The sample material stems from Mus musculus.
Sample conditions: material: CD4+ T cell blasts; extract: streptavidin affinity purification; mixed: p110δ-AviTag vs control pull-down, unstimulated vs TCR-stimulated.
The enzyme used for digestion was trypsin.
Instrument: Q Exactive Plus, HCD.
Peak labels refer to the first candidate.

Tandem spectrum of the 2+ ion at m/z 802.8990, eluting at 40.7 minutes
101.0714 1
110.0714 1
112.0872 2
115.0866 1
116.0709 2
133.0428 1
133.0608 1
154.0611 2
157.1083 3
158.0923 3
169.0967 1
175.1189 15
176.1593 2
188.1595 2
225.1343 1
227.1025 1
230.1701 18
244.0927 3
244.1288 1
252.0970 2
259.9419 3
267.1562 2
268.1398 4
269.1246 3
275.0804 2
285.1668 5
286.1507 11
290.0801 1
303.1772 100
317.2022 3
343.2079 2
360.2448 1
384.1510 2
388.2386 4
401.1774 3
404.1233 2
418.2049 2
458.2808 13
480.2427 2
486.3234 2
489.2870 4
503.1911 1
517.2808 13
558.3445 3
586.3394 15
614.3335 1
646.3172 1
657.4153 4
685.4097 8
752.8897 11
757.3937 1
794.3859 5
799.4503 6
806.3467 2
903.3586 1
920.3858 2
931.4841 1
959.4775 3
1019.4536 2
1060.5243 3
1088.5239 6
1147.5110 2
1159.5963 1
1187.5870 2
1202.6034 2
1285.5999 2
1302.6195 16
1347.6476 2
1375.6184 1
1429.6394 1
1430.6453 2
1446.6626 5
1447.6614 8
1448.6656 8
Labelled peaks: 101.0714 = Q immonium, 112.0872 = R-NH3 immonium, 133.0428 = C(cam) immonium, 157.1083 = y(1)-H2O, 158.0923 = y(1)-NH3, 175.1189 = y(1), 230.1701 = intact tag, 244.0927 = internal DQ, 275.0804 = internal NC[Carbamidomethyl], 285.1668 = y(2)-H2O, 286.1507 = y(2)-NH3, 290.0801 = internal C[Carbamidomethyl]E, 303.1772 = y(2), 401.1774 = y(3)-NH3, 404.1233 = internal NC[Carbamidomethyl]E, 418.2049 = y(3), 458.2808 = b(1), 480.2427 = b(5)^2+, 503.1911 = internal VNC[Carbamidomethyl]E, 517.2808 = y(4), 558.3445 = a(2), 586.3394 = b(2), 646.3172 = y(5), 657.4153 = a(3), 685.4097 = b(3), 794.3859 = precursor-NH3^2+, 799.4503 = b(4), 806.3467 = y(6), 903.3586 = y(7)-NH3, 920.3858 = y(7), 931.4841 = a(5), 959.4775 = b(5), 1019.4536 = y(8), 1060.5243 = a(6), 1088.5239 = b(6), 1147.5110 = y(9), 1159.5963 = a(7), 1187.5870 = b(7), 1285.5999 = b(8)-NH3, 1302.6195 = b(8)
Top candidate: [TMT6plex]-K[Succinyl]QVNC[Carbamidomethyl]EVDQR
Match probability: 90%
Modified residues: a TMT 6/10/11-plex tag on the N-terminus, succinylation on K1 and carbamidomethylation on C5 | Calculated mass: 1603.7827 Da | Cleavages seen: 9 of 9 | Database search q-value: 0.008 | Taxon: Mus musculus | Precursor neutral mass: 1603.783 Da